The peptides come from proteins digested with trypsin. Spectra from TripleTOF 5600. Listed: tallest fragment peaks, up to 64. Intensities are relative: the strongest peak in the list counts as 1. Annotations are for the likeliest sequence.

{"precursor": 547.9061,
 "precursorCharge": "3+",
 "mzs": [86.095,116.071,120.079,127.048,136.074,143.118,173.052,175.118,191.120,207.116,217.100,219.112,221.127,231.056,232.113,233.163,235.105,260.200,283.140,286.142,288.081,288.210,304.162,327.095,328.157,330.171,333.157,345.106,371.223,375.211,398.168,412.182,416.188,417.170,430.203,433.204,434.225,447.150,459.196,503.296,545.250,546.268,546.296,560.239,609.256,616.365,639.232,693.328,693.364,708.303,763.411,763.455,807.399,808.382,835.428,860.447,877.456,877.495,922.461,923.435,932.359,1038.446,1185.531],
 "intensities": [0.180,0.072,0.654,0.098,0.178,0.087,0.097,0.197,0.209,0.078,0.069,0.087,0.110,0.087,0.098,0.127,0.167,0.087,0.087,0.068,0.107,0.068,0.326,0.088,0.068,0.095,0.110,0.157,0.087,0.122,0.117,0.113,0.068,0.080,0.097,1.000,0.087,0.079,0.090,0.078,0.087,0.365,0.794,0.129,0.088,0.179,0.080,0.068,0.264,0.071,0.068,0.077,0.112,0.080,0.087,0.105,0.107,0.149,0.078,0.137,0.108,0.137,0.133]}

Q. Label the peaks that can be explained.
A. 86.095 = imm. L/I; 120.079 = imm. F; 175.118 = y1; 286.142 = int DGI; 288.081 = b3; 304.162 = y2; 327.095 = b4-H2O; 345.106 = b4; 433.204 = y3; 546.296 = y4; 693.364 = y5; 807.399 = y6

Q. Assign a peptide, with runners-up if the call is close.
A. GDDGIFDDNFIEER - confident, 99%

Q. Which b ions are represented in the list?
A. b3 and b4.

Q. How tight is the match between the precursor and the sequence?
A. The expected m/z is 547.9058, making the error +0.6 ppm.

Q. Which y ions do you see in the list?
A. y1, y2, y3, y4, y5 and y6.